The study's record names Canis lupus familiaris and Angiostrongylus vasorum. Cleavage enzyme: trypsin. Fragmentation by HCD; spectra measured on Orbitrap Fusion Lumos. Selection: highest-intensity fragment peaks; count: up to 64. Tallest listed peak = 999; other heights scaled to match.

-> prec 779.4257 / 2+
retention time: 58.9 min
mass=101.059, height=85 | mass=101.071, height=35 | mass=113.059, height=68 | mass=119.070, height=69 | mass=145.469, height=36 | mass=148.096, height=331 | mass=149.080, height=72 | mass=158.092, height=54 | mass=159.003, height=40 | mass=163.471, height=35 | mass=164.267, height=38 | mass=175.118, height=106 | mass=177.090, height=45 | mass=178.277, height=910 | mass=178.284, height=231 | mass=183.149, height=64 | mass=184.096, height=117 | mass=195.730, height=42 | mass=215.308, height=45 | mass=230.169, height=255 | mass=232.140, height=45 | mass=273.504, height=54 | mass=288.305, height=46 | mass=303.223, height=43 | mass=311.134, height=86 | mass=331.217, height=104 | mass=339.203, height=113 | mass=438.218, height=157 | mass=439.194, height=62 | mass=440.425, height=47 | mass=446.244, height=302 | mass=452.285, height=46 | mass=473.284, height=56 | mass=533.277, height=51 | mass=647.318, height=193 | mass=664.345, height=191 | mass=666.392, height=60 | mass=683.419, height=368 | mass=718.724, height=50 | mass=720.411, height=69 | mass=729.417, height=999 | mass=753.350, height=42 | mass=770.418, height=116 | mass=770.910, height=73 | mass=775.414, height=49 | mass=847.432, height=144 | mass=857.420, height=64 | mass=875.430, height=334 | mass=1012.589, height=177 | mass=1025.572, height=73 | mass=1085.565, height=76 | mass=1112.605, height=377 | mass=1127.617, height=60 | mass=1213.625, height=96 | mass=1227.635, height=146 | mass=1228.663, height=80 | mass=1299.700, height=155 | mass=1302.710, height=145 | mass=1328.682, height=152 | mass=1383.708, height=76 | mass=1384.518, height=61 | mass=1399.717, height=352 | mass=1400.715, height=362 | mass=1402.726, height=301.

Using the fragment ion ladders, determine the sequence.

Precursor (2+) at m/z 779.4257: neutral mass 1556.837 Da.

y-ion series, C-terminus onward, starting at 19.018 (water plus a proton):
y1 175.118: +156.100 = R
y2 232.140: +57.022 = G
y4 473.284: +241.144 = a gap, perhaps L/I + Q
y6 683.419: +210.135 = a gap, perhaps L/I + P
y(n) 1025.572: +342.153 = an unread stretch
y(n) 1112.605: +87.033 = S
y(n) 1227.635: +115.030 = D
From the last y ion to the whole peptide (MH+): 330.21 = T with the terminal +229.16

Reading the b ions from the N-terminus, with a proton (1.007) as the start:
b1 331.217: +330.210 = T with the terminal +229.16
b2 446.244: +115.027 = D
b3 533.277: +87.033 = S
b4 647.318: +114.041 = N
b(n) 875.430: +228.112 = a gap, perhaps D + L/I, or E + V, or M + P
b(n) 1085.565: +210.135 = a gap, perhaps L/I + P
b(n) 1213.625: +128.060 = Q
Gap between the last b ion and the whole peptide (MH+, less water): 326.21 = an unread stretch

b 1213.625 plus y 232.140 differs from the neutral mass plus two protons by 113.09 = L/I

Putting the steps together: [TMT6plex]-TDSN(228.112 Da)(210.135 Da)QLGR. This is not a full sequence. L = Leu or Ile.

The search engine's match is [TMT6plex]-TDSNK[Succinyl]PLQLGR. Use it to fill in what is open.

228.112 = K[Succinyl] (calculated 228.111)
210.135 = PL (calculated 210.137)
The whole peptide comes to 1556.836 Da, against 1556.837 measured.

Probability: 0.90
Interpreted peaks: immonium Q 101.071, y1-NH3 158.092, y1 175.118, intact tag 230.169, y2 232.140, a1 303.223, b1 331.217, int(PLQ) 339.203, b5^2 438.218, b2 446.244, int(PLQL) 452.285, y4 473.284, b3 533.277, b4 647.318, y6-NH3 666.392, y6 683.419, prec-H2O^2 770.418, prec-NH3^2 770.910, a5 847.432, b5-H2O 857.420, b5 875.430, y8 1025.572, b7 1085.565, y9 1112.605, b8 1213.625, y10 1227.635